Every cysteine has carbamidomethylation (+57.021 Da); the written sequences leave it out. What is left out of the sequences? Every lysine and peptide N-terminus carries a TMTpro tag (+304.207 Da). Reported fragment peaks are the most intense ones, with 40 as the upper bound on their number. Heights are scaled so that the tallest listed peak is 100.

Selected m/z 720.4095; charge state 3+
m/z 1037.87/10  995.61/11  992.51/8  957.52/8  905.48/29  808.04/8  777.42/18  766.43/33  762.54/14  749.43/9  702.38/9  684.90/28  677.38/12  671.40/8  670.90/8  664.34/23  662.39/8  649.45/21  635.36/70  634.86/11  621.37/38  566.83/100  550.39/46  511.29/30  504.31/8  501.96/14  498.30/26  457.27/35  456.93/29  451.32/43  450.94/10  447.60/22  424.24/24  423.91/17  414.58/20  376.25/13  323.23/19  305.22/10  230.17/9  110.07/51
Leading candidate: AQCIQSM[Oxidation]TRLVVK via the M+1 peak (confidence 0.80); AQCIQ[Deamidated]SM[Oxidation]TRLVVK (confidence 0.10)
Deamidation and a 13C precursor both add about 1 Da.
Organism: Homo sapiens
Neutral mass: 2158.207 Da (M+1 peak)
Peak annotations under the best match:
451.32 y1
550.39 y2
649.45 y3
762.54 y4
376.25 b1
504.31 b2
664.34 b3
777.42 b4
905.48 b5
992.51 b6
305.22 tag ion

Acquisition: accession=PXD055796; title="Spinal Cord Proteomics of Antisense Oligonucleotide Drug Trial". Species sampled: Homo sapiens. Conditions of this sample: run type: fraction series; material: spinal cord tissue; extract: high-pH reversed-phase peptide fraction; fraction: 24. Proteolytic enzyme: trypsin. Instrument: Orbitrap Astral; fragmentation: HCD.